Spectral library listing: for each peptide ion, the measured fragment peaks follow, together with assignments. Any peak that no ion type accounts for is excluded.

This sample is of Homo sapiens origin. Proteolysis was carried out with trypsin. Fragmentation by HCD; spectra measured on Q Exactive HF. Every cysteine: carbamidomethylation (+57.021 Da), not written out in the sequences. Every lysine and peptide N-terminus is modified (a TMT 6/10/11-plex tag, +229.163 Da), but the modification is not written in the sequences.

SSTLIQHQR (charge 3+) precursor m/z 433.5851
110.072	78	immonium H
112.087	8	immonium R-NH3
157.108	3	y1-H2O
158.093	16	y1-NH3
175.119	100	y1
220.622	7	y3^2
230.170	33	whole tag
266.125	13	int QH
276.138	4	y4-NH3^2
286.151	10	y2-NH3
289.207	4	a1
303.178	20	y2
317.202	11	b1
376.239	8	a2
386.224	6	b2-H2O
394.183	5	int QHQ
404.234	32	b2
423.210	6	y3-NH3
440.237	27	y3
477.287	30	a3
487.271	27	b3-H2O
505.282	83	b3
550.285	8	y4-H2O
551.269	17	y4-NH3
568.295	31	y4
590.372	23	a4
600.355	9	b4-H2O
618.367	38	b4
681.379	16	y5
731.449	5	b5
Confidence: good
Could also be: SSTLLQHQR - speculative

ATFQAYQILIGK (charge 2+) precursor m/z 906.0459
120.081	9	immonium F
136.076	19	immonium Y
199.180	2	int IL-CO
200.103	3	int QA
207.113	2	int AY-CO
214.155	2	int QI-CO
221.129	3	int TF-CO
227.175	2	int IL
230.170	100	whole tag
235.108	3	int AY
242.150	3	int QI
249.123	2	int TF
273.212	23	a1
276.134	6	int FQ
292.129	13	int YQ
301.207	34	b1
347.171	3	int FQA
355.234	3	int QIL
358.265	2	y1-H2O
363.166	12	int QAY
374.260	11	a2
376.276	22	y1
377.182	4	int TFQ
384.244	5	b2-H2O
402.255	34	b2
405.213	5	int YQI
433.297	60	y2
448.219	4	int TFQA
476.251	3	int AYQI
491.225	2	int QAYQ
521.329	15	a3
531.313	5	b3-H2O
546.381	30	y3
549.324	26	b3
649.387	15	a4
659.465	28	y4
677.382	60	b4
720.424	8	a5
730.411	1	b5-H2O
731.389	2	b5-NH3
748.419	50	b5
772.549	12	y5
883.488	11	a6
883.580	3	y6-NH3
894.455	2	b6-NH3
897.536	1	precursor-NH3^2
898.034	2	precursor-NH3^2+i
900.608	6	y6
911.482	24	b6
1011.545	7	a7
1022.513	2	b7-NH3
1039.541	35	b7
1063.672	4	y7
1124.630	2	a8
1134.708	4	y8
1135.601	1	b8-NH3
1152.625	14	b8
1248.687	1	b9-NH3
1265.711	7	b9
1378.792	2	b10
1379.794	2	b10+i
Confidence: firm

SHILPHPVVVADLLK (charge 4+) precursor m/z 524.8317
110.072	22	immonium H
169.134	19	int PV-CO
171.149	3	int VV-CO
197.129	18	int PV
199.144	2	int VV
207.124	23	int PH-CO
230.170	43	whole tag
235.119	14	int PH
284.176	4	b3^2
286.140	2	int VAD
296.197	12	int PVV
317.202	4	b1
340.718	6	b4^2
348.203	2	int LPH
359.249	2	y1-NH3
370.892	3	b8^3
376.276	100	y1
389.244	3	b5^2
395.266	3	int PVVV
426.266	4	a2
431.240	3	int PHPV
436.250	2	b2-H2O
454.261	22	b2
457.774	31	b6^2
489.360	43	y2
506.301	6	b7^2
539.350	4	a3
555.835	19	b8^2
567.346	25	b3
581.330	4	int PVVVAD
602.444	4	y3
605.370	16	b9^2
652.434	3	a4
654.903	3	b10^2
680.430	54	b4
717.470	3	y4
747.936	4	b12^2
777.481	2	b5
886.546	6	a6
914.542	18	b6
Confidence: firm

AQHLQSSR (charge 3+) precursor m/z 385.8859
110.072	100	immonium H
112.087	4	immonium R-NH3
158.092	9	y1-NH3
175.071	1	int SS
175.119	14	y1
198.087	3	int QS-H2O
216.098	1	int QS
223.155	1	int HL-CO
230.170	19	whole tag
242.150	3	int LQ
245.124	4	y2-NH3
251.150	1	int HL
262.151	2	y2
273.212	8	a1
275.153	2	b3-NH3^2
283.666	3	b3^2
301.207	22	b1
332.157	2	y3-NH3
349.183	8	y3
401.271	12	a2
429.266	40	b2
459.231	5	y4-H2O
460.215	8	y4-NH3
477.242	15	y4
538.330	7	a3
549.299	1	b3-NH3
566.325	8	b3
590.326	9	y5
727.386	1	y6
Confidence: firm

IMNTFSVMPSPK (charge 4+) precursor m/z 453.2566
120.081	100	immonium F
157.097	13	int PS-CO
159.113	14	int SV-CO
167.082	3	int PS-H2O
185.092	5	int PS
187.108	10	int SV
217.097	12	int FS-H2O
230.170	63	whole tag
235.108	2	int FS
237.168	19	y2^2
315.259	25	a1
316.133	2	int MPS
329.210	2	y4^2
343.254	79	b1
376.276	55	y1
446.300	6	a2
473.329	72	y2
474.295	53	b2
542.350	2	y3-H2O
560.344	9	a3
560.362	6	y3
588.339	59	b3
639.404	2	y4-H2O
657.413	11	y4
661.391	12	a4
671.376	7	b4-H2O
689.386	22	b4
836.455	3	b5
905.475	17	b6-H2O
923.485	6	b6
1004.546	3	b7-H2O
Confidence: firm